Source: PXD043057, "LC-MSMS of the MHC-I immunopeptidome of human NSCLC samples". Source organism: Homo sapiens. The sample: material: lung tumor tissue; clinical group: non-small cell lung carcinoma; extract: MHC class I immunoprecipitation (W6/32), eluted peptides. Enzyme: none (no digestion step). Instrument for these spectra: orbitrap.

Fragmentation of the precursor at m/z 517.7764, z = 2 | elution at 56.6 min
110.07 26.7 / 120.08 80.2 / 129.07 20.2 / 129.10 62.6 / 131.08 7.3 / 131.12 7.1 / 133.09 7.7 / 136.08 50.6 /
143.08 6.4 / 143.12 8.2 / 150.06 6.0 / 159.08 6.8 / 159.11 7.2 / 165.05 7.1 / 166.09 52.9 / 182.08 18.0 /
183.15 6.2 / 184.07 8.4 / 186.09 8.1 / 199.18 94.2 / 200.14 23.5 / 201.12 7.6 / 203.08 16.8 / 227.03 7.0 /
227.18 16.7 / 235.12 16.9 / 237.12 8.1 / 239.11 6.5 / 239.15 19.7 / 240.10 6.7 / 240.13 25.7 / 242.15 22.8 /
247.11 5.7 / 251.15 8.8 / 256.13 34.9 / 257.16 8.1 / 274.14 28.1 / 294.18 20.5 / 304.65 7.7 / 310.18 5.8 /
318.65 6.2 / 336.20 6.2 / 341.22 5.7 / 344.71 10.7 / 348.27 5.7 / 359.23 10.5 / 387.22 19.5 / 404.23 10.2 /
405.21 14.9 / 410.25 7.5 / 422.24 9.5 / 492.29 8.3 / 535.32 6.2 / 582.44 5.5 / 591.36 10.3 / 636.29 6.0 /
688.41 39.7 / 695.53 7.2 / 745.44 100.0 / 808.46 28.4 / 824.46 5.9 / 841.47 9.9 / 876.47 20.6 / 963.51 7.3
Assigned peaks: y1 +F = 166.09; y2 +A = 237.12; y4 +RV = 492.29; y5 +V = 591.36; y6 +P = 688.41; y6^2+ = 344.71; y7 +G = 745.44; y8 +M = 876.47; y9 +S = 963.51; b2 +AS = 159.08; a2 = 131.08; internal GPVR = 410.25; imm(F) = 120.08
Match: ASMGPVRVAF
Conf.: very strong
Lower-ranked matches: none
Modified residues: none
Elemental formula: C46H75N13O12S
Monoisotopic mass: 1033.5379 Da
Mass error: +0.3 ppm
Share of listed intensity explained: 31%
Cleavages seen: 8 of 9
Species: Homo sapiens
Precursor neutral mass: 1033.538 Da
Residues the ladder does not order: R7-V8